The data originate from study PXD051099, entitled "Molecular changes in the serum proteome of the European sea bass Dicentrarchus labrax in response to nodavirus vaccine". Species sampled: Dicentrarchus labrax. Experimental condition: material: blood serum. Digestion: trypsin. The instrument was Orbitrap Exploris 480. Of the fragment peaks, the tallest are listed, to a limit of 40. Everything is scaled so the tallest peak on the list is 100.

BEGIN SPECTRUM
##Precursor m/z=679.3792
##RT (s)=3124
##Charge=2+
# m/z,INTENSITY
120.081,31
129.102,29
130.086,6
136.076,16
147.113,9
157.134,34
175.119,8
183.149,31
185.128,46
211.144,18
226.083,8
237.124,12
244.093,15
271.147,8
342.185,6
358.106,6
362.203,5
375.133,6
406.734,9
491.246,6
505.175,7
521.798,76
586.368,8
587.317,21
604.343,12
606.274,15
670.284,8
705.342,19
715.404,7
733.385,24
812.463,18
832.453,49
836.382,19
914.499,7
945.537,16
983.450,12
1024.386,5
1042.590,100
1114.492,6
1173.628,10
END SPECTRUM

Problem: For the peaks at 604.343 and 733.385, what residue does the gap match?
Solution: A gap of 129.042 fits glutamate (E), residue mass 129.043.

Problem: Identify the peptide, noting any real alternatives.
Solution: ALMPIVESVRDK [0.99]

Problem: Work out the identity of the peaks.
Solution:
129.10	y1-H2O
130.09	y1-NH3
147.11	y1
157.13	a2
183.15	PI-CO internal
185.13	b2
211.14	PI internal
342.19	LMP internal
521.80	y9^2
587.32	y10^2
604.34	y5
733.39	y6
832.45	y7
945.54	y8
1042.59	y9
1173.63	y10